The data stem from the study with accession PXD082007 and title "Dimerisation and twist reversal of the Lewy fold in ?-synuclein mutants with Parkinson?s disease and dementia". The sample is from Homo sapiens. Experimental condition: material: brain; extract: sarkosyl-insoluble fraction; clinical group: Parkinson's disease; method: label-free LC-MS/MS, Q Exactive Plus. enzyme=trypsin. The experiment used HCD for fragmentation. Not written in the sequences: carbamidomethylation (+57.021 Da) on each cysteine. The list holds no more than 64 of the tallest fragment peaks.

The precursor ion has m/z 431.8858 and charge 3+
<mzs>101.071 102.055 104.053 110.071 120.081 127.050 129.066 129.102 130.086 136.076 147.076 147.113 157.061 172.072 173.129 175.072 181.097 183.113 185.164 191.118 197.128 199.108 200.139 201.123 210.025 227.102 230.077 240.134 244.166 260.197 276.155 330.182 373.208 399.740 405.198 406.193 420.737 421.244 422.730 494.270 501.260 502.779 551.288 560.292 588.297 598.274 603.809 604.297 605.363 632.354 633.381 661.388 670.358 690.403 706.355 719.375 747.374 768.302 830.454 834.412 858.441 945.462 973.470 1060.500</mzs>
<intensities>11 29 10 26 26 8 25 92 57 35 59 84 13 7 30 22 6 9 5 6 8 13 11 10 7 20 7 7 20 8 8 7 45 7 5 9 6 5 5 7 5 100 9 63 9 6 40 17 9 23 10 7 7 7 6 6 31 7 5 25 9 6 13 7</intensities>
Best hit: SSDFRISGAPEK
Estimated confidence: almost certain
Theoretical neutral mass: 1292.6361 Da
Error: -0.4 ppm
Intensity explained: 66%
Bond coverage: 8 of 11
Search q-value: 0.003
Source protein: Myelin-associated glycoprotein (MAG, P20916)
Position in protein: 559-570
Neutral mass: 1292.636 Da
Termini: one end was not made by the enzyme
Fragment annotation: 502.779 = y_9^2 | 129.102 = y_1-H2O | 147.113 = y_1 | 560.292 = y_10^2 | 147.076 = a_2 | 130.086 = y_1-NH3 | 373.208 = y_3 | 603.809 = y_11^2 | 173.129 = int. IS-CO | 102.055 = imm. E | 120.081 = imm. F | 129.066 = int. GA | 175.072 = b_2 | 227.102 = int. PE | 157.061 = b_2-H2O | 199.108 = int. PE-CO | 101.071 = int. GA-CO | 201.123 = int. IS | 588.297 = y_6 | 183.113 = int. IS-H2O | 551.288 = y_10-H2O^2 | 276.155 = y_2 | 494.270 = y_9-NH3^2 | 706.355 = b_6 | 420.737 = y_8-NH3^2 | 501.260 = y_5